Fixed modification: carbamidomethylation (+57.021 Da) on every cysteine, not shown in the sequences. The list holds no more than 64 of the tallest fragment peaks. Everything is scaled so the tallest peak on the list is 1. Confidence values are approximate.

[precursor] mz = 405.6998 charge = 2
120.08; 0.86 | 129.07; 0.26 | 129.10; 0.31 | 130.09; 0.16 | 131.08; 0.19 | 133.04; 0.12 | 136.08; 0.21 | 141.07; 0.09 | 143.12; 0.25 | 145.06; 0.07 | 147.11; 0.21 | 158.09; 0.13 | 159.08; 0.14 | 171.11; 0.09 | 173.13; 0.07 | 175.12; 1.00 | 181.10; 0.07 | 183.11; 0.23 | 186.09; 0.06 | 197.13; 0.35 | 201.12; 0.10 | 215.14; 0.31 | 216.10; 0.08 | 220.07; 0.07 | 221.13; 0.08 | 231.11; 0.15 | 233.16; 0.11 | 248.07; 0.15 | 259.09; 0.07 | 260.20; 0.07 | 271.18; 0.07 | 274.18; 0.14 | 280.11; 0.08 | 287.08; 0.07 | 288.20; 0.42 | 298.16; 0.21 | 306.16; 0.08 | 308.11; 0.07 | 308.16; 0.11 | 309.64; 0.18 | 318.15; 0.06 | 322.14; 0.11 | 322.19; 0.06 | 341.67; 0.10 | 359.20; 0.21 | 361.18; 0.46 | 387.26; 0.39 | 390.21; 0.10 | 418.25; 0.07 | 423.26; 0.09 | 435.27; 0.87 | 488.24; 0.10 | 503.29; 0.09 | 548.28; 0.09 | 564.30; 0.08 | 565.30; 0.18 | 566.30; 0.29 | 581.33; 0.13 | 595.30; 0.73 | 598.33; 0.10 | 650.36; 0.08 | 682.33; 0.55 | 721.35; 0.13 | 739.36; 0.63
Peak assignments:
175.12  y1 +R
288.20  y2 +I
435.27  y3 +F
595.30  y4 +C
298.16  y4^2+
682.33  y5 +S
341.67  y5^2+
739.36  y6 +G
129.07  b2 +AG
216.10  b3 +S
158.09  y1-17
271.18  y2-17
418.25  y3-17
721.35  y6-18
361.18  y6-18^2+
145.06  internal GS
220.07  internal SC-28
248.07  internal SC
280.11  internal CF-28
308.11  internal CF
120.08  imm. F
133.04  imm. C(cam)
Matches:
  AGSCFIR, near certain
Elemental formula: C34H55N11O10S
Precursor mass error: -0.4 ppm
From protein: Probable phospholipid-transporting ATPase IIB (ATP9B, O43861)
Location: 259-265
Order not shown by the fragments: none

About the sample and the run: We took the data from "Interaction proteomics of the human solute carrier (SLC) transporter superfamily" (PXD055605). Sample: Homo sapiens. Conditions of this sample: strain: HEK 293 Jump In T-REx; material: cells; genotype: overexpression of strep-HA-tagged SLC15A3; treatment: doxycycline induction; dose: 1 µg/mL doxycycline; time: 24 h induction; medium: high-glucose DMEM with 10% FBS; extract: StrepTactin affinity purification. Protein digestion was performed with trypsin. Acquisition: HCD on Q Exactive.